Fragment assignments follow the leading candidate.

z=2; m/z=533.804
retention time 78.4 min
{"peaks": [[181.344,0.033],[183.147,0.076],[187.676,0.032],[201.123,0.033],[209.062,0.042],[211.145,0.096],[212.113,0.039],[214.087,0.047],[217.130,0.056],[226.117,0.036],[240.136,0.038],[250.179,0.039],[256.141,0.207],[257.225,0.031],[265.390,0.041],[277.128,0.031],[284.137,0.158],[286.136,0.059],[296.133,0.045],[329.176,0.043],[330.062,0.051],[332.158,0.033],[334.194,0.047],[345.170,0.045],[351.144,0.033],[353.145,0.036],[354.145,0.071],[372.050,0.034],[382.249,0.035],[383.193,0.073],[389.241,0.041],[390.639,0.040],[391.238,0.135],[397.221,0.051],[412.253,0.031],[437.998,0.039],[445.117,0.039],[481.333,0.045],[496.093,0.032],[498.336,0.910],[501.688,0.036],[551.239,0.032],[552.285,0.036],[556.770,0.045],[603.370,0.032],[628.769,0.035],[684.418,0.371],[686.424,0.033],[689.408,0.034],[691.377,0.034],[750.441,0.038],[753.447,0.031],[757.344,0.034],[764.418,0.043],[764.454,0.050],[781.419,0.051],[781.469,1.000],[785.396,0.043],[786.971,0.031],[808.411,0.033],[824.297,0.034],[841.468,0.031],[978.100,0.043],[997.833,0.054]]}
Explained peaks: 498.336: y4, 684.418: y5 +W, 781.469: y6 +P, 391.238: y6^2+, 286.136: b3 +GDL, 383.193: b4 +P, 334.194: y5-17^2+, 764.454: y6-17, 183.147: internal LP-28, 211.145: internal LP, 256.141: internal PW-28, 284.137: internal PW, 397.221: internal LPW
Potential peptides:
* GDLPWPLLR, probability 35%

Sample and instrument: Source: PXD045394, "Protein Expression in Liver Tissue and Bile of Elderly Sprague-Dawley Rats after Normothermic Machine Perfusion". This one is from Rattus norvegicus. The sample: strain: Sprague-Dawley; material: liver tissue. Digestion protease: trypsin. Spectra were acquired on impact II.